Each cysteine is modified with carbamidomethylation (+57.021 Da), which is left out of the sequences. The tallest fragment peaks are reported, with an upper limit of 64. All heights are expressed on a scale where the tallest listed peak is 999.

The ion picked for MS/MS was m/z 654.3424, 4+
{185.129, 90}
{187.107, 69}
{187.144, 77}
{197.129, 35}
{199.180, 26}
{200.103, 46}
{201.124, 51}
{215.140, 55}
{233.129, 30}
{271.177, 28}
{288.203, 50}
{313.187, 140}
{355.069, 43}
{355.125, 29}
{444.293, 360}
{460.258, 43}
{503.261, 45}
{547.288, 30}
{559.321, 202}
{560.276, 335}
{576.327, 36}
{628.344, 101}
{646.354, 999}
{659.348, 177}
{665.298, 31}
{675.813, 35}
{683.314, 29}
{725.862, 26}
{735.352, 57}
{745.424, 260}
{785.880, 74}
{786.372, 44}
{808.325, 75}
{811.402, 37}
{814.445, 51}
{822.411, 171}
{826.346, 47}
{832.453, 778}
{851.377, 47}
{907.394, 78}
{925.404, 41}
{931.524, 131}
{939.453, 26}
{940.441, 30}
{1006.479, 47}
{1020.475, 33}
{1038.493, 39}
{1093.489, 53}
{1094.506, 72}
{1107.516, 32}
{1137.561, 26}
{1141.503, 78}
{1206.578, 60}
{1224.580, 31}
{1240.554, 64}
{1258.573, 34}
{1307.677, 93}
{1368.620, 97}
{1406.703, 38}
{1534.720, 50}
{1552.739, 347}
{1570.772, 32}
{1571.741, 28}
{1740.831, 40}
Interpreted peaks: 185.129 b2; 187.107 int. SV; 187.144 int. TI-28; 197.129 int. TI-18; 200.103 int. AQ; 215.140 int. TI; 271.177 y2-17; 288.203 y2; 313.187 b3; 444.293 y4; 460.258 b4; 547.288 b5; 559.321 y5; 628.344 b6-18; 646.354 b6; 735.352 b14^2; 745.424 b7; 785.880 b15^2; 814.445 b8-18; 832.453 b8; 931.524 y9; 1307.677 precursor^2; 1552.739 b15-18
Peptide call: IAQFSVVSEAHNEGTIVSVSDGVIR (0.99)
PTMs: none | Chemical formula: C113H184N32O39 | Mass error: +0.2 ppm | Share of listed intensity explained: 64% | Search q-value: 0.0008 | Source protein: ATP synthase subunit alpha (atpA, A0A0A5MJ03) | Position in protein: 16-40

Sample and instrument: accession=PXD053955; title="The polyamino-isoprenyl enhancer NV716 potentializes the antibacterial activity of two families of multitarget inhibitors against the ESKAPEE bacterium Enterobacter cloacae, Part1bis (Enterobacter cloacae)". Derived from Enterobacter cloacae. The proteins were cleaved with trypsin. Instrument used: Q Exactive Plus. Charge deconvolution was applied to those fragments whose charge was readable.